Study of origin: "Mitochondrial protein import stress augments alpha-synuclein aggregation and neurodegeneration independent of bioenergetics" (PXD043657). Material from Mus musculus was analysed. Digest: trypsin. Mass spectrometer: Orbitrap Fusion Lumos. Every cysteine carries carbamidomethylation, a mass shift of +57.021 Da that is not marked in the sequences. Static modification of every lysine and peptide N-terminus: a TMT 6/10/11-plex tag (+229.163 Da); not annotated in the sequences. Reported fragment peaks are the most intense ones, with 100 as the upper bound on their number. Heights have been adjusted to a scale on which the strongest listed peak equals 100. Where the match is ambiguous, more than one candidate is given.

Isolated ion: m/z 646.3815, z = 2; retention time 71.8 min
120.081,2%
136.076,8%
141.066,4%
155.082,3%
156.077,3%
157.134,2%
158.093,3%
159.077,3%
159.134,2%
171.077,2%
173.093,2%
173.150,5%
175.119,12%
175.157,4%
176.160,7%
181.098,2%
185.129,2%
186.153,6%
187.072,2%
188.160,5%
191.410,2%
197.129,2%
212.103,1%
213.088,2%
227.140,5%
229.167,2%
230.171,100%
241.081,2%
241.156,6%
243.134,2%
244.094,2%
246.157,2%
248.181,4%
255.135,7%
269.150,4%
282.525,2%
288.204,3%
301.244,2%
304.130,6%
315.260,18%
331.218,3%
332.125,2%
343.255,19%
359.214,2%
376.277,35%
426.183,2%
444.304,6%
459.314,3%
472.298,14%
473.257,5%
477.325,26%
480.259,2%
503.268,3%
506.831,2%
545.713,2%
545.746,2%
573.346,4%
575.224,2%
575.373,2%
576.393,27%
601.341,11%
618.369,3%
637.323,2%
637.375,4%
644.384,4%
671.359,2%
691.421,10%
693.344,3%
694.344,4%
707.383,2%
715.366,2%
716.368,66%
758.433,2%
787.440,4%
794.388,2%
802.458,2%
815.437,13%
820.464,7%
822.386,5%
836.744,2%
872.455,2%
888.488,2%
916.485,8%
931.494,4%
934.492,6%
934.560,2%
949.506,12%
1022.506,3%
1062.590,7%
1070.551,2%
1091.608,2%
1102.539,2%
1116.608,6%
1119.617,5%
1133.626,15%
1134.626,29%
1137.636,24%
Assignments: [(376.277, "y1"), (477.325, "y2"), (576.393, "y3"), (691.421, "y4"), (820.464, "y5"), (949.506, "y6"), (343.255, "b1"), (472.298, "b2"), (601.341, "b3"), (716.368, "b4"), (815.437, "b5"), (916.485, "b6"), (459.314, "y2-H2O"), (802.458, "y5-H2O"), (931.494, "y6-H2O"), (315.260, "a1"), (444.304, "a2"), (573.346, "a3"), (787.440, "a5"), (888.488, "a6"), (637.375, "prec-H2O^2"), (230.171, "tag ion")]
Proposed sequence: LEEDVTK
ID confidence: high, 99%
Modifications: only the fixed ones; Chemical formula: C51[13C]8H100N10[15N]2O19; Calculated monoisotopic mass: 1290.7437 Da; Cleavages seen: 6 of 6; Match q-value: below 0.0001; Protein match: N-acyl-phosphatidylethanolamine-hydrolyzing phospholipase D (Napepld, Q8BH82); Position in protein: 50-56; Taxon: Mus musculus; Measured neutral mass: 1290.748 Da